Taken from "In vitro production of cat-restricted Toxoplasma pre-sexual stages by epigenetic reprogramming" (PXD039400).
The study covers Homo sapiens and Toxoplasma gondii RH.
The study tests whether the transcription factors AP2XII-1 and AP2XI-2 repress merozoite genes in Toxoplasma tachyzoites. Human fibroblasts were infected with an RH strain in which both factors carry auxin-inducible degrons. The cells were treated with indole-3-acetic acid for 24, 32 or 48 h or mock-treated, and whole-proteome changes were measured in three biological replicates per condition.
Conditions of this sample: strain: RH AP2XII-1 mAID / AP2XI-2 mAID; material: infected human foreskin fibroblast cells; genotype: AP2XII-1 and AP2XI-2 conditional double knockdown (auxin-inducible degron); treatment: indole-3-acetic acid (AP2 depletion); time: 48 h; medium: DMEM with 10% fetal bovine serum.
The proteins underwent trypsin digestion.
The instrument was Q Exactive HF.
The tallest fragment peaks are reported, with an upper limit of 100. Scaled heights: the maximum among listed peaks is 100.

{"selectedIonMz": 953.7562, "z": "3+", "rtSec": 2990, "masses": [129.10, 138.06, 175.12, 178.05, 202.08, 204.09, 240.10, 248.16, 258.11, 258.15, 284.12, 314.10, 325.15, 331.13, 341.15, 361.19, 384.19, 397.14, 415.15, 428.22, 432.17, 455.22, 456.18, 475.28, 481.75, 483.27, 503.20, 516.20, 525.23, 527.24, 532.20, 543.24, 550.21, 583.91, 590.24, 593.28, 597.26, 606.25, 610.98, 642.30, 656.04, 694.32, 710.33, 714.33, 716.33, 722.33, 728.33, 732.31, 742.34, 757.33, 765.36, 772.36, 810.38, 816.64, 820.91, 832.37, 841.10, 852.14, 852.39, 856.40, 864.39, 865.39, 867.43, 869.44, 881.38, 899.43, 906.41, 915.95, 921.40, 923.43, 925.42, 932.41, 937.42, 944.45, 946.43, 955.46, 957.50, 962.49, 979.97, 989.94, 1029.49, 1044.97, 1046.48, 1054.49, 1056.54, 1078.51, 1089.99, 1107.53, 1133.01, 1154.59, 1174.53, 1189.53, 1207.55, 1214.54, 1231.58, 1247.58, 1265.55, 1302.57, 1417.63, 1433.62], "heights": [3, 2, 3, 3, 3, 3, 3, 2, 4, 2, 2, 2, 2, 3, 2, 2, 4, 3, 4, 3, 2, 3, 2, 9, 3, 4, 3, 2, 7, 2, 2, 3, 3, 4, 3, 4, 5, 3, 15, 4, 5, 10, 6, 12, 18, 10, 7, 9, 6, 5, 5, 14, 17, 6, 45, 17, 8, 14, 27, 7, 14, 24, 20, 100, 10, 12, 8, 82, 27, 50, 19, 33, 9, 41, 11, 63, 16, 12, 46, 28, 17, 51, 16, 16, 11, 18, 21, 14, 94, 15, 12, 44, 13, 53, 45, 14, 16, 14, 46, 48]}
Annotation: 475.28 (y5), 962.49 (y9), 481.75 (y9 2+), 1231.58 (y12 +GPD), 1417.63 (y14 +GE), 810.38 (y16 2+ +TT), 925.42 (y18 2+ +TE), 989.94 (y19 2+ +E), 1133.01 (y22 2+ +SAQ), 1214.54 (y23 2+ +Y), 202.08 (b2 +SN), 331.13 (b3 +E), 432.17 (b4 +T), 129.10 (y1-H2O), 1044.97 (y20-H2O 2+), 314.10 (b3-NH3), 415.15 (b4-NH3), 258.15 (int SGL), 284.12 (int EGP), 341.15 (int GEGP)
Candidates:
  SNETYSAQETETTGEGPDSERDSGLAK (90%)
Modifications: none
Intensity explained: 25%
Backbone bonds with an ion: 11 of 26
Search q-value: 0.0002
Protein match: Putative transmembrane protein (BN1205_018540, A0A125YL52)
Protein positions: 350-376
Protein's organism: Toxoplasma gondii
Neutral mass: 2858.247 Da
Stretches of unproven order: S1-N2, S6-Q8, T10-E11, G14-E15, G16-D18, S19-D22, S23-K27